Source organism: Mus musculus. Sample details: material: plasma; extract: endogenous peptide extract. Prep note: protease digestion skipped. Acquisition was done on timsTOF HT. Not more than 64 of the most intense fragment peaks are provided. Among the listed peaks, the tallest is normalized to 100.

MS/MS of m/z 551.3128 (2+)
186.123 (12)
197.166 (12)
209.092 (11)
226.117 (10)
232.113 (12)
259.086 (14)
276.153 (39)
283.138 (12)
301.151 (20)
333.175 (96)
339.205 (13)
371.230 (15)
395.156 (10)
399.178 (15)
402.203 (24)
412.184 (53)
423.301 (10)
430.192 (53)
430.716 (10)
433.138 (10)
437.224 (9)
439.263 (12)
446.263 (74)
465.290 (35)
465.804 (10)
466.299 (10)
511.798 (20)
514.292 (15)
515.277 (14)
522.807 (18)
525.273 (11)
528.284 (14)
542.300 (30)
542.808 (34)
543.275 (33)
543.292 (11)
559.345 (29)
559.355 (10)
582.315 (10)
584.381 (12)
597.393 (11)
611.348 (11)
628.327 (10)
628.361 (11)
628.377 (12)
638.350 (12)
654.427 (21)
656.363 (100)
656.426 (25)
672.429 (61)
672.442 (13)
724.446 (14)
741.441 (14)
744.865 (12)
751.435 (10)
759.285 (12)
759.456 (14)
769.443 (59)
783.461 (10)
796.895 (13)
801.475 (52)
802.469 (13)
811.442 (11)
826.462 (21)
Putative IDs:
1) GDKELLIGKE 99%
Modified residues: none
Chemical formula: C48H84N12O17
Calculated monoisotopic mass: 1100.6077 Da
Explained intensity: 66%
Peak assignments:
186.123 → internal-GK
276.153 → y2
283.138 → b3-H2O
301.151 → b3
333.175 → y3
371.230 → internal-KEL
412.184 → b4-H2O
430.192 → b4
446.263 → y4
465.290 → y8^2+
514.292 → y9-NH3^2+
522.807 → y9^2+
525.273 → b5-H2O
542.300 → parent-H2O^2+
542.808 → parent-NH3^2+
543.275 → b5
559.345 → y5
638.350 → b6-H2O
654.427 → y6-H2O
656.363 → b6
672.429 → y6
751.435 → b7-H2O
769.443 → b7
783.461 → y7-H2O
801.475 → y7
826.462 → b8